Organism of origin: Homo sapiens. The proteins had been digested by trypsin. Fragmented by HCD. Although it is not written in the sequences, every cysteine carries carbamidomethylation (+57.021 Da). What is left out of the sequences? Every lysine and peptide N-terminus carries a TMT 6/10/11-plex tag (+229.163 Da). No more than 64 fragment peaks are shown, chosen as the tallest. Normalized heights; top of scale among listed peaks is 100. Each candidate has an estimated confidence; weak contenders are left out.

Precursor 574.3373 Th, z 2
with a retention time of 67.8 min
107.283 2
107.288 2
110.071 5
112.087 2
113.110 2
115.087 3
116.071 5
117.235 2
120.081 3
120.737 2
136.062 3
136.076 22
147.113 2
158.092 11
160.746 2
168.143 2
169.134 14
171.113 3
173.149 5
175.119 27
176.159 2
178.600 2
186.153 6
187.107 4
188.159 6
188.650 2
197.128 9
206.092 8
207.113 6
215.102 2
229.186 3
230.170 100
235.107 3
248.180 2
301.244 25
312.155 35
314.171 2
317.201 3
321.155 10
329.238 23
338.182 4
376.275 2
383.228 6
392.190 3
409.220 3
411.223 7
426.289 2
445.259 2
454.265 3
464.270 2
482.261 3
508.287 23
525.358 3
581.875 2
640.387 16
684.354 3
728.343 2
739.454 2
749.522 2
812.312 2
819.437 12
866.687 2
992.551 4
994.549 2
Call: VPVDVAYR
Probability correct: 99%
PTMs: only the fixed ones; Formula: C50[13C]4H87N12[15N]O14
Fragment annotation: y1 +R 175.119 | y2 +Y 338.182 | y3 +A 409.220 | y4 +V 508.287 | y7 +PVD 819.437 | b1 +V 329.238 | b2 +P 426.289 | b3 +V 525.358 | b4 +D 640.387 | b5 +V 739.454 | y1-NH3 158.092 | y2-NH3 321.155 | y3-NH3 392.190 | a1 301.244 | internal PV-CO 169.134 | internal VA 171.113 | internal VD-CO 187.107 | internal PV 197.128 | internal AY-CO 207.113 | internal VD 215.102 | internal AY 235.107 | internal PVD 312.155 | internal VDV 314.171 | internal PVDV 411.223 | internal PVDVA 482.261 | R-NH3 immonium 112.087 | Y immonium 136.076 | whole tag 230.170